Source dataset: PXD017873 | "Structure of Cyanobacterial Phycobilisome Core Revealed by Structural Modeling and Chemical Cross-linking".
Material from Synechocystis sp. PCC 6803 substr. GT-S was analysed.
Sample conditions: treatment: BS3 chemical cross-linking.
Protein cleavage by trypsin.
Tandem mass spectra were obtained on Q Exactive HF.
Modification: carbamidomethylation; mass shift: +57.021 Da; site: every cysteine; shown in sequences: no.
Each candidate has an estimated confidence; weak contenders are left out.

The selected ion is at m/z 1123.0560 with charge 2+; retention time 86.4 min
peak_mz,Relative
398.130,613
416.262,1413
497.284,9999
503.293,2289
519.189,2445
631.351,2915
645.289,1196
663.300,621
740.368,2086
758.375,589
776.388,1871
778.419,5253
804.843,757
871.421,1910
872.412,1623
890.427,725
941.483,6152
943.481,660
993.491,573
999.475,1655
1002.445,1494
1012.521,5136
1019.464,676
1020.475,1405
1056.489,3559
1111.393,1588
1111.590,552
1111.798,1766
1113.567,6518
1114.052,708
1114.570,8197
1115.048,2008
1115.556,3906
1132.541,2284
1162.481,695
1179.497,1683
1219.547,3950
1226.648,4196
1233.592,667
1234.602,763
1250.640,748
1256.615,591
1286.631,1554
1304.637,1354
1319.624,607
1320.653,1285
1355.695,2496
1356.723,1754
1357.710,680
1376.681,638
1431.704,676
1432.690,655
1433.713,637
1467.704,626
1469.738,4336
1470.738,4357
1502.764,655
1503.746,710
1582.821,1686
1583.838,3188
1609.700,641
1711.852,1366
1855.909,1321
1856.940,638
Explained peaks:
ion	m/z
y10 isotope	1114.57
y10	1113.57
y8	941.48
y7	778.42
y9	1012.52
y13 isotope	1470.74
y13	1469.74
y11	1226.65
y14 isotope	1583.84
y6	631.35
y12	1355.70
y5	503.29
b10	1132.54
b7	776.39
y14	1582.82
b8-H2O	872.41
b12-H2O	1286.63
b9-NH3	1002.45
y4	416.26
y15	1711.85
b12	1304.64
y17	1855.91
b6-H2O	645.29
b11 isotope	1234.60
b8	890.43
parent-H2O++	1114.05
b9	1019.46
b11	1233.59
b13	1467.70
b6	663.30
b7-H2O	758.38
Suggested sequence: FLEGSELNELTAYFQSGALR
Conf.: 0.99
Not ruled out: none
Modified residues: none; Chemical formula: C101H153N25O33; Theoretical neutral mass: 2244.1063 Da; Precursor mass error: -3.9 ppm; Intensity explained: 60%; Backbone bonds with an ion: 13 of 19; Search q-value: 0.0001; Protein match: Phycobiliprotein ApcE (apcE, Q55544); Residues: 34-53; Organism: Synechocystis sp.